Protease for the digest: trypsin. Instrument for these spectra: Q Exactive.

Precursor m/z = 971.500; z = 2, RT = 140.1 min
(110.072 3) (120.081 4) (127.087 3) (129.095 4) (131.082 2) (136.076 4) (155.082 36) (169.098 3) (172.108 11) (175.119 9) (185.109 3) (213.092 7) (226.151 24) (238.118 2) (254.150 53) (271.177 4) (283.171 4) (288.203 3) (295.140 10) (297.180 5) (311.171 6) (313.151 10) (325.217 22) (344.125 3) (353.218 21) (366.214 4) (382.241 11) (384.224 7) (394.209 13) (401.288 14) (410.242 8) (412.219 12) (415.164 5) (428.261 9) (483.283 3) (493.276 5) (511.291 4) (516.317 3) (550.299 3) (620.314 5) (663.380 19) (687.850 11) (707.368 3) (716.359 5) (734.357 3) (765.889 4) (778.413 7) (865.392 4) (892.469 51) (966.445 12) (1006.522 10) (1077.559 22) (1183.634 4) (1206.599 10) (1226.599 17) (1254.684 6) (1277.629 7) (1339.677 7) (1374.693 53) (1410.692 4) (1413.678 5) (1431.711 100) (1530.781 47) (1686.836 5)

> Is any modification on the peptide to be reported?
No.

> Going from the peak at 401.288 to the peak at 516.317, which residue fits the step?
The difference is 115.029, which corresponds to aspartate (D), residue mass 115.027.

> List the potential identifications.
SAPGVVGPAEADLDFDILR
Certainty: firm, 99%

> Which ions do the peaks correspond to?
  175.119 y1
  288.203 y2
  401.288 y3
  516.317 y4
  663.380 y5
  778.413 y6
  1006.522 y8
  1077.559 y9
  1206.599 y10
  1277.629 y11
  1374.693 y12
  687.850 y12²⁺
  1431.711 y13
  716.359 y13²⁺
  1530.781 y14
  765.889 y14²⁺
  892.469 y17²⁺
  313.151 b4
  412.219 b5
  511.291 b6
  271.177 y2-NH3
  238.118 b3-H2O
  295.140 b4-H2O
  394.209 b5-H2O
  493.276 b6-H2O
  550.299 b7-H2O
  131.082 a2
  384.224 a5
  127.087 int. PG-CO
  155.082 int. PG
  169.098 int. AP
  254.150 int. PGV
  353.218 int. PGVV
  410.242 int. PGVVG
  120.081 Imm-F

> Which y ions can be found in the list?
y1, y2, y3, y4, y5, y6, y8, y9, y10, y11, y12, y13, y14 and y17.

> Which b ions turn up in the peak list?
b4, b5 and b6.

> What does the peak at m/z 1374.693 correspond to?
m/z 1374.693 = y12; the last 12 residues (PAEADLDFDILR), charge 1+.